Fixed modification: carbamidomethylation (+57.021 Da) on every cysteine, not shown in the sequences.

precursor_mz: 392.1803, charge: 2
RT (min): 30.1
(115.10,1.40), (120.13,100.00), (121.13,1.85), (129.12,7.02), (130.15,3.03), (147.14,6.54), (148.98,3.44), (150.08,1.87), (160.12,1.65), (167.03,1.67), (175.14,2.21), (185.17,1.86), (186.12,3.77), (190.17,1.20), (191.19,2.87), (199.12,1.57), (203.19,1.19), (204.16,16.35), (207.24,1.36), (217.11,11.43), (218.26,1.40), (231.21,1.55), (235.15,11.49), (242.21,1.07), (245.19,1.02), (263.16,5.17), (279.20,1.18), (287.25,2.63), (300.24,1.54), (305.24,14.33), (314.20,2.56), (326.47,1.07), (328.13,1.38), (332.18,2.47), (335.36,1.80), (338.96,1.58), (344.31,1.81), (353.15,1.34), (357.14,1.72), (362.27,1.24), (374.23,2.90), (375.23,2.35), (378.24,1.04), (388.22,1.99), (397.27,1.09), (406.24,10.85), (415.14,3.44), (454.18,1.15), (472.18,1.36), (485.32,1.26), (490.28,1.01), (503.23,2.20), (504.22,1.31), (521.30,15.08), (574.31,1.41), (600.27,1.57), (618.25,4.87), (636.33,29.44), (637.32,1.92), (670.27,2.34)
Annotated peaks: y1 +K = 147.14; y2 +G = 204.16; y3 +T = 305.24; y4 +T = 406.24; y5 +D = 521.30; y6 +D = 636.33; b2 +FD = 263.16; y1-18 = 129.12; y2-18 = 186.12; y3-18 = 287.25; y5-18 = 503.23; y6-18 = 618.25; a2 = 235.15
Best hit: FDDTTGK
Certainty: 0.99
Could also be: none in contention
Modified residues: none; Elemental formula: C33H50N8O14; Monoisotopic mass: 782.3446 Da; Mass error: +1.8 ppm; Bonds covered: 6 of 6; Measured neutral mass: 782.346 Da; Residues the ladder does not order: none

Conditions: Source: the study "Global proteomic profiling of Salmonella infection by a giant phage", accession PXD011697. Species: Salmonella phage SPN3US. Sample details: material: cells; medium: M9CA medium with glucose. Proteolytic enzyme: trypsin. What were the spectra measured on? Orbitrap Fusion Lumos. Fragment m/z values are accurate only to about 0.5.